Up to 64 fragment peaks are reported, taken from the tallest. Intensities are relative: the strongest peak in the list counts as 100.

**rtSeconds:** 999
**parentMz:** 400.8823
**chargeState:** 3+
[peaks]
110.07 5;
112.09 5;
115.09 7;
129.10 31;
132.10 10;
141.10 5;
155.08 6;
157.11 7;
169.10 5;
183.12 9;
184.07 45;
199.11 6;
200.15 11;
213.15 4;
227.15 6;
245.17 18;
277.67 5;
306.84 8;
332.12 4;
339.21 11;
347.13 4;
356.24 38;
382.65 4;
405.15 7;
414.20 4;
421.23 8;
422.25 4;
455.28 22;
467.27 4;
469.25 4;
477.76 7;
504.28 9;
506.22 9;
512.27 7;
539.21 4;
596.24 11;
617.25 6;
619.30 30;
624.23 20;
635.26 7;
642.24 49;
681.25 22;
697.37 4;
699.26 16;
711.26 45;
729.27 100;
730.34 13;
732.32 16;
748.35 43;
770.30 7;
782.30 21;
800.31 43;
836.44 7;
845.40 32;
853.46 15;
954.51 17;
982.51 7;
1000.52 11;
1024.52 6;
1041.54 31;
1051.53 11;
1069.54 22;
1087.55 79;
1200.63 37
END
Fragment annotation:
mz,ion
132.10,y1
504.28,y4
619.30,y5
748.35,y6
845.40,y7
356.24,b3
227.15,b4++
697.37,b6
853.46,b7
982.51,b8
1069.54,b9
730.34,y6-H2O
414.20,y7-H2O++
339.21,b3-NH3
836.44,b7-NH3
1051.53,b9-H2O
200.15,a2
954.51,a8
1041.54,a9
1200.63,precursor
112.09,immonium R-NH3
Putative peptide: RAKPEDRESL [very high]
Modified residues: none
Molecular formula: C49H85N17O18
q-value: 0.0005
Observed mass: 1199.625 Da
Residues whose order the peaks leave open: R1-K3

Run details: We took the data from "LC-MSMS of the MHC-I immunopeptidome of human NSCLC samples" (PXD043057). The material is from Homo sapiens. Sample conditions: material: lung tumor tissue; clinical group: non-small cell lung carcinoma; extract: MHC class I immunoprecipitation (W6/32), eluted peptides. Was there a digestion step? No, the peptides were measured without protease treatment. These spectra were measured on orbitrap.